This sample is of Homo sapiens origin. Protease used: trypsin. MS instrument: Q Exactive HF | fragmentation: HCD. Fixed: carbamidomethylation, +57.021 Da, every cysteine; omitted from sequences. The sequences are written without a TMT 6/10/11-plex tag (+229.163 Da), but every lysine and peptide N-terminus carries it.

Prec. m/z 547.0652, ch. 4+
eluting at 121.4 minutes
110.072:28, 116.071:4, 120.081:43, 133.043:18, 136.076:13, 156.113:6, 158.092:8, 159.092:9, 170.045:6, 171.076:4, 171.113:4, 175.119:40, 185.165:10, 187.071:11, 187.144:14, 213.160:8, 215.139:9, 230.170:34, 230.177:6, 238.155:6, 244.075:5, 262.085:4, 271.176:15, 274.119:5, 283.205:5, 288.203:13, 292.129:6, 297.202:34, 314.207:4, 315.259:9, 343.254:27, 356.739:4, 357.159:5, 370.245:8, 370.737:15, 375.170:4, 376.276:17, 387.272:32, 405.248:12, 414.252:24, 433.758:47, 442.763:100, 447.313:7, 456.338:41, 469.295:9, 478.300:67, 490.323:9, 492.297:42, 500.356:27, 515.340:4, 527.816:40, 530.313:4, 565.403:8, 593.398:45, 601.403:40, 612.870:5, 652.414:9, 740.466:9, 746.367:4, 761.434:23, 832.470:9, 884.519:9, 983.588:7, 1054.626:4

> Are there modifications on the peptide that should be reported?
No, none.

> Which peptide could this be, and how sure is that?
#1 LIHFSGVALGEACTIVLR - 0.99

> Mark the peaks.
442.76 b6++, 433.76 b6-H2O++, 593.40 b3, 120.08 immonium F, 492.30 b7++, 456.34 b2, 175.12 y1, 601.40 y5, 527.82 b8++, 230.17 cleaved tag, 297.20 b3++, 387.27 y3, 110.07 immonium H, 343.25 b1, 500.36 y4, 414.25 b5++, 761.43 y6, 133.04 immonium C(cam), 271.18 y2-NH3, 370.74 b4++, 187.14 int. TI-CO, 288.20 y2, 405.25 b5-H2O++, 187.07 int. GE, 185.17 int. IV-CO, 832.47 y7, 315.26 a1, 215.14 int. TI, 884.52 b6, 740.47 b4, 370.25 y3-NH3, 213.16 int. IV, 158.09 y1-NH3, 565.40 a3, 983.59 b7, 292.13 int. FSG, 357.16 int. CTI-H2O, 612.87 b10++, 274.12 int. FSG-H2O, 244.08 int. CT-H2O, 171.11 int. VA, 314.21 int. TIV, 1054.63 b8, 375.17 int. CTI, 262.09 int. CT

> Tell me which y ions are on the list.
y1, y2, y3, y4, y5, y6 and y7.

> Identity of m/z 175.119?
At m/z 175.119: y1, corresponding to the last residue (R), charge 1+.

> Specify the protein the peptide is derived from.
T-complex protein 1 subunit beta (CCT2, P78371), residues 359 to 376.

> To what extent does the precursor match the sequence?
The calculated m/z is 547.0646, so the error is +1.1 ppm.